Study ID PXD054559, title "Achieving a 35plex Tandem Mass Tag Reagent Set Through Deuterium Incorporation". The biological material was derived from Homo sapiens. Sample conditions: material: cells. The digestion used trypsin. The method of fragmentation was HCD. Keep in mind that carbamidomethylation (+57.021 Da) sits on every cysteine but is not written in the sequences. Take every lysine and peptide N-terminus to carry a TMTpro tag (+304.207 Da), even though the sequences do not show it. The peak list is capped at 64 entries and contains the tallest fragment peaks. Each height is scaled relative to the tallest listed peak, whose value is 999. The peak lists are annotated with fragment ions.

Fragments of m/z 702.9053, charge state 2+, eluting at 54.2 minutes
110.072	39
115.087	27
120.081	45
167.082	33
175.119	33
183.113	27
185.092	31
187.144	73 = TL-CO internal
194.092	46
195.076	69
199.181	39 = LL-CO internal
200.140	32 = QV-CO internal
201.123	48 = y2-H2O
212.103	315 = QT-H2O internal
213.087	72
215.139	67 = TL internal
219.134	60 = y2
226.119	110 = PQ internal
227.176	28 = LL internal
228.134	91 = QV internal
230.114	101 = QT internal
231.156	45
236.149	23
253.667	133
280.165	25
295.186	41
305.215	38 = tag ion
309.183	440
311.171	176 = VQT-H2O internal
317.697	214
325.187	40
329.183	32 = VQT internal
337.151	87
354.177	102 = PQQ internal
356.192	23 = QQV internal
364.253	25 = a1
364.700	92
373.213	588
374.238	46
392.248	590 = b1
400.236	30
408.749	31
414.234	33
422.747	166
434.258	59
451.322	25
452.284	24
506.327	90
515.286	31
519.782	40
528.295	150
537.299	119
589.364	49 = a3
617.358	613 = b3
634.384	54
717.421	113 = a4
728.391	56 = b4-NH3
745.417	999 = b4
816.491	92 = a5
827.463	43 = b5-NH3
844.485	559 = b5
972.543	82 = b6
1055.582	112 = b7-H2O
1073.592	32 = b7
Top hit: SPQQVQTLLS - almost certain, 99%
PTMs: only the fixed ones
Chemical formula: C55[13C]7H106N14[15N]2O20
Calculated monoisotopic mass: 1403.7945 Da
Mass error: +1.1 ppm
Share of listed intensity explained: 61%
Bond coverage: 7 of 9
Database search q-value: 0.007
Protein: Conserved oligomeric Golgi complex subunit 6 (COG6, Q9Y2V7)
Residues: 648-657
Measured neutral mass: 1403.796 Da